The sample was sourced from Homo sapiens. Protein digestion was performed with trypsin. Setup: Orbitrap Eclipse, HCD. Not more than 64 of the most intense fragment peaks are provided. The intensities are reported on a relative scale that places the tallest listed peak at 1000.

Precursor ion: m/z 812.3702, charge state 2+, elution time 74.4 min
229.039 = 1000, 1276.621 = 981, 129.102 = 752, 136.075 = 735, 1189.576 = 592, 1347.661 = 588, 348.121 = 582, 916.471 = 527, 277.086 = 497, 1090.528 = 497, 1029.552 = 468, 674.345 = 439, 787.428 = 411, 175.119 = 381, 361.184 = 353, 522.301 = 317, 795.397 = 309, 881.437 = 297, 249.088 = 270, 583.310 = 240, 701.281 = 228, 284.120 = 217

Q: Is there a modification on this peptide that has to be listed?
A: Yes, the peptide has oxidation on M1 and carbamidomethylation on C5.

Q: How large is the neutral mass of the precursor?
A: (m/z − 1.00728) × 2 = 1622.726 Da.

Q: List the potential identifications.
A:
- M[+15.9949]EASC[+57.0215]LELALEGER (99%)

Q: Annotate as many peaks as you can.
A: 1276.621 = y(11); 1189.576 = y(10); 1347.661 = y(12); 348.121 = b(3); 916.471 = y(8); 277.086 = b(2); 1029.552 = y(9); 674.345 = y(6); 787.428 = y(7); 175.119 = y(1); 361.184 = y(3); 249.088 = a(2)

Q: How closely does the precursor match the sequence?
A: Theory gives m/z 812.3713; the error is then -1.3 ppm.

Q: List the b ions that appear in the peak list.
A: b2 and b3.

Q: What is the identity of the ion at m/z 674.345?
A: The identity of the m/z 674.345 peak is y(6): the last 6 residues (ALEGER), charge 1+.

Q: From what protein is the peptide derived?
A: G-protein-signaling modulator 1 (GPSM1, Q86YR5), residues 24 to 37 (other genes whose proteins hold it: 1).